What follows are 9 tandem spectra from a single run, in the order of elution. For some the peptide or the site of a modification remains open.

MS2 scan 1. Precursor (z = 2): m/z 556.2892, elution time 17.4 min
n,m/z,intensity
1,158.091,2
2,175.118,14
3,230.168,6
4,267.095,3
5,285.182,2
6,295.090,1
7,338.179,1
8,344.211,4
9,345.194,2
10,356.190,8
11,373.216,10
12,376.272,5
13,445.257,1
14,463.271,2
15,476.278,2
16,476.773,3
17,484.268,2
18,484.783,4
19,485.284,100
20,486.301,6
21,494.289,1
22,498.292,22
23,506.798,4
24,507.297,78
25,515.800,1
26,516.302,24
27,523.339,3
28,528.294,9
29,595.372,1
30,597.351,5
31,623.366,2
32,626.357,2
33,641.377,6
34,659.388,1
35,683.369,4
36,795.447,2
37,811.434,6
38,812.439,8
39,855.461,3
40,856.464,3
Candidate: (tmt)-NTT(ph)IPTR [95%]
Mass error: +0.1 ppm
Matched intensity: 40%
Assigned peaks:
p-H3PO4++ 507.30
y1 175.12
y3 373.22
b3-H3PO4 528.29
y3-NH3 356.19
y4 486.30
tag ion 230.17
b4-H3PO4 641.38
b1 344.21
y1-NH3 158.09
b2 445.26

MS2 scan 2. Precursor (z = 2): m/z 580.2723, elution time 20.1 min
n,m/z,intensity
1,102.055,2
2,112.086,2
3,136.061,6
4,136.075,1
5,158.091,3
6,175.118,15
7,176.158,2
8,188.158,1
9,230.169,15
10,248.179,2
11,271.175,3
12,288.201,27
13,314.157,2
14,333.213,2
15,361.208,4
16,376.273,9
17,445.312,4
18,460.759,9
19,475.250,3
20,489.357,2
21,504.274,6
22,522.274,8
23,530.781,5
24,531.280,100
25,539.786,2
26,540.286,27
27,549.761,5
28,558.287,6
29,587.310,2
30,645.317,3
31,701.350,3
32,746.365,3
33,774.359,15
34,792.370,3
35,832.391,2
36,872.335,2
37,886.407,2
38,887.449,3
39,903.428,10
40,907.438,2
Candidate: (tmt)-MNT(ph)SEIR [99%]
Mass error: -0.6 ppm
Matched intensity: 67%
Assigned peaks:
p-H3PO4++ 531.28
y2 288.20
tag ion 230.17
y1 175.12
b5-H3PO4 774.36
b3-H3PO4 558.29
y4 504.27
b1 361.21
y2-NH3 271.18
y1-NH3 158.09
b2 475.25
b6-H3PO4 887.45
b4-H3PO4 645.32
y6-H3PO4 701.35
imm. E 102.06
a1 333.21
imm. R-NH3 112.09
y5-H3PO4 587.31
b5 872.34

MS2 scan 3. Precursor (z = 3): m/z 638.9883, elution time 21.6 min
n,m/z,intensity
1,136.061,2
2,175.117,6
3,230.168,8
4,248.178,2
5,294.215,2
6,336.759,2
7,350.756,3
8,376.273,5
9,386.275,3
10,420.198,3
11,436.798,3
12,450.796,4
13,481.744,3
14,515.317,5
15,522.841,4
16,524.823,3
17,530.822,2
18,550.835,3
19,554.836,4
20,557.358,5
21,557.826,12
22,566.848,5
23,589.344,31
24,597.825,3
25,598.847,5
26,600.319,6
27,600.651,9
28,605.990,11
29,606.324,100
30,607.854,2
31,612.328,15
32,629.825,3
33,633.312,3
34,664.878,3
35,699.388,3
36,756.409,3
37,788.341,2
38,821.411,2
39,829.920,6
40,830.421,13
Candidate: (tmt)-K(tmt)LAEEANNS(ph)NMR [99%]
Mass error: -0.3 ppm
Matched intensity: 51%
Assigned peaks:
p-H3PO4+++ 606.32
tag ion 230.17
y1 175.12
b5++ 515.32
b7-H2O++ 598.85
b4++ 450.80
b3++ 386.28
b2++ 350.76
b6++ 550.84
b9-H3PO4++ 699.39
b8++ 664.88
p-NH3+++ 633.31
y3 420.20
b10-H3PO4++ 756.41
b1++ 294.22
b7++ 607.85
y7-H3PO4 788.34

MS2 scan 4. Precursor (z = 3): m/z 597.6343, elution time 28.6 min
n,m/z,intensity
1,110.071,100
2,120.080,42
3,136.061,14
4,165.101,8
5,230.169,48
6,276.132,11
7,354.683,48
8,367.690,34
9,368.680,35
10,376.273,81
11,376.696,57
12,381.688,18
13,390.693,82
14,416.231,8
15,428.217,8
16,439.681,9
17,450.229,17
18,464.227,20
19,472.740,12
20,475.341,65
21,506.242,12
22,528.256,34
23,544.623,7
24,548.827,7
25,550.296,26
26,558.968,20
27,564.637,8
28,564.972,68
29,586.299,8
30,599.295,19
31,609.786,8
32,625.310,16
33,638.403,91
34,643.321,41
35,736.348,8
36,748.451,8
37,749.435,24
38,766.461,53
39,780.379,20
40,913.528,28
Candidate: (tmt)-GETS(ph)GHFQYVK(tmt) [60%]; or (tmt)-GET(ph)SGHFQYVK(tmt) [35%]
Assigned peaks, assuming the first:
imm. H 110.07
y3 638.40
b6-H3PO4++ 390.69
y1 376.27
p-H3PO4+++ 564.97
y2 475.34
y4 766.46
tag ion 230.17
imm. F 120.08
b5-H3PO4 643.32
b8-H3PO4++ 528.26
y5 913.53
y4-NH3 749.44
b6-H3PO4 780.38
b7-H3PO4++ 464.23
FQ internal 276.13
b6++ 439.68
y4-H2O 748.45
b2 416.23
b9-H3PO4++ 609.79
b4-H3PO4 586.30

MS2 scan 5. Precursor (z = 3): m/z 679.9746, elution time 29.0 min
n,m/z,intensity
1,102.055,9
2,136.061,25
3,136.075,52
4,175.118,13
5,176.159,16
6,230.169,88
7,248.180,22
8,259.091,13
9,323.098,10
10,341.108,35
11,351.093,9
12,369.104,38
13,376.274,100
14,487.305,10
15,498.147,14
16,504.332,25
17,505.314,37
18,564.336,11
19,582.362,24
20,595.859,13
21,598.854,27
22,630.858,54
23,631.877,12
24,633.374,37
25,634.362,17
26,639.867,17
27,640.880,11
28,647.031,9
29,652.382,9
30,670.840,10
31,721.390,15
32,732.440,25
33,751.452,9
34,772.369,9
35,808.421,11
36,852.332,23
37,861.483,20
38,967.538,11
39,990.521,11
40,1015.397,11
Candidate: (tmt)-SY(ph)YEYTNSSEEK(tmt) [55%]; or (tmt)-SYY(ph)EYTNSSEEK(tmt) [35%]
Assigned peaks, assuming the first:
y1 376.27
tag ion 230.17
imm. Y 136.08
y2 505.31
b4 852.33
y3 634.36
y4 721.39
b5 1015.40
y5 808.42
y2-H2O 487.31
imm. E 102.06

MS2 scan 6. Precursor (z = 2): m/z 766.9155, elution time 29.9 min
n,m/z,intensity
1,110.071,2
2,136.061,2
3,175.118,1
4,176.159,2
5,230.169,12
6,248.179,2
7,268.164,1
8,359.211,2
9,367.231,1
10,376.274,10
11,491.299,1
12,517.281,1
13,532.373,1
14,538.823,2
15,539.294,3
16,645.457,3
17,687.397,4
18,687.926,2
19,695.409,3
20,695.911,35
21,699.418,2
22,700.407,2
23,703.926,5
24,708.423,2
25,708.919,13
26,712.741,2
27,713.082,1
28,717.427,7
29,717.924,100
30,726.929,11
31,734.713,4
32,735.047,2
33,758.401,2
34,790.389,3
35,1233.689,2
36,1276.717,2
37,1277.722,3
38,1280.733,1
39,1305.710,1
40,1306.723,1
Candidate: (tmt)-ENFT(ph)SIRK(tmt) [50%]; or (tmt)-ENFTS(ph)IRK(tmt) [50%]
Assigned peaks, assuming the first:
p-H3PO4++ 717.92
tag ion 230.17
y1 376.27
y3 645.46
b5-H3PO4 790.39
b1 359.21
p-NH3++ 758.40
y7-H3PO4++ 538.82
y2 532.37

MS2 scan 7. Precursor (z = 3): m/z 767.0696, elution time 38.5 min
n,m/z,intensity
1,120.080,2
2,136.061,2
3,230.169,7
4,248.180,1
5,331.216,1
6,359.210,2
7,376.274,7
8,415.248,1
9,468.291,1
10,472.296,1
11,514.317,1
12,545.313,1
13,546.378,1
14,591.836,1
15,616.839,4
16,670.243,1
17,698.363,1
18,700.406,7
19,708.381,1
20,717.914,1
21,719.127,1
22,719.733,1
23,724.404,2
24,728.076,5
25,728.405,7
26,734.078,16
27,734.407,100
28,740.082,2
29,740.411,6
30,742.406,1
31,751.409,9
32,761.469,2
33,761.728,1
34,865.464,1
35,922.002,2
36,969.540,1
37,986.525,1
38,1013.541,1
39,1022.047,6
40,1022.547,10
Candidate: (tmt)-EILDS(ph)LSGREENTGIK(tmt) [55%]; or (tmt)-EILDSLS(ph)GREENTGIK(tmt) [40%]
Assigned peaks, assuming the first:
p-H3PO4+++ 734.41
y12-H3PO4++ 751.41
y1 376.27
tag ion 230.17
b4 700.41
y9++ 616.84
b1 359.21
y15-H3PO4++ 922.00
y5 761.47
y3 546.38
b2 472.30
a1 331.22
b9-H3PO4++ 591.84
y11-NH3++ 708.38
y14-H3PO4++ 865.46
b7-H3PO4 969.54

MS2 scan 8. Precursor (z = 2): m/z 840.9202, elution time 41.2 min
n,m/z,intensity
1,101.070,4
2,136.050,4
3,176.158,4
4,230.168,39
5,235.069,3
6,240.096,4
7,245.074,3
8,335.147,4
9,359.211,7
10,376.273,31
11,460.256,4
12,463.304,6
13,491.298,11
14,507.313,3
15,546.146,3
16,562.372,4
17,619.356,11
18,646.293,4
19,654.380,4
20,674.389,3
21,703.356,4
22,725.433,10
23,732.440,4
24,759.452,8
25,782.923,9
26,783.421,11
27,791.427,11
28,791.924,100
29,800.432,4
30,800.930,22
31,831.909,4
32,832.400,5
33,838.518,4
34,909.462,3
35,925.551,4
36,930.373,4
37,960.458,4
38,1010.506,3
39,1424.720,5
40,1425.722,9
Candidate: (tmt)-ETLTGS(ph)EFMK(tmt) [95%]
Mass error: +0.7 ppm
Matched intensity: 58%
Assigned peaks:
p-H3PO4++ 791.92
tag ion 230.17
y1 376.27
y4 783.42
b1 359.21
p-NH3++ 832.40
p-H2O++ 831.91
b6-H3PO4 800.43
b2 460.26
y3 654.38
y2 507.31
y7-H3PO4 1010.51
y6-H3PO4 909.46
b4 674.39

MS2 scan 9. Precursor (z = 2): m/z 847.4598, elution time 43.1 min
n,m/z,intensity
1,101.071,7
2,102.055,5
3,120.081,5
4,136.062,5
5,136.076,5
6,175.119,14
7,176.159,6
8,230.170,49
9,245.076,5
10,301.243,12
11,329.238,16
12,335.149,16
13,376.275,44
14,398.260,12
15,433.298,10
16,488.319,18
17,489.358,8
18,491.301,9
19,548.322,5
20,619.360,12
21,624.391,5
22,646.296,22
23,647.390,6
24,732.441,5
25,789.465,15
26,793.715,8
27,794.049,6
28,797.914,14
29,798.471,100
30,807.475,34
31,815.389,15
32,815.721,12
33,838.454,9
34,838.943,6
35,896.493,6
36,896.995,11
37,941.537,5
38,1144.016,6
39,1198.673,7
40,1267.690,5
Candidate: (tmt)-VS(ph)GTVIAGPDIISR [85%]
Mass error: +2.1 ppm
Matched intensity: 45%
Assigned peaks:
p-H3PO4++ 798.47
tag ion 230.17
y4 488.32
b1 329.24
y1 175.12
b2-H3PO4 398.26
a1 301.24
p-H2O++ 838.45
y12 1198.67
p-NH3++ 838.94
y13-H3PO4 1267.69
y9 941.54

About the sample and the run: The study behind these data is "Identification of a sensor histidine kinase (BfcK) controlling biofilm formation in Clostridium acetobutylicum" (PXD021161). This one is from Clostridium acetobutylicum. Cells ground in liquid nitrogen, lysed in urea, trypsin digested, TMT labelled, high-pH reverse-phase fractionation, IMAC phosphopeptide enrichment, LC-MS/MS on Q Exactive. Protein cleavage by trypsin. The peptide ions were fragmented by HCD; the mass spectrometer was Q Exactive.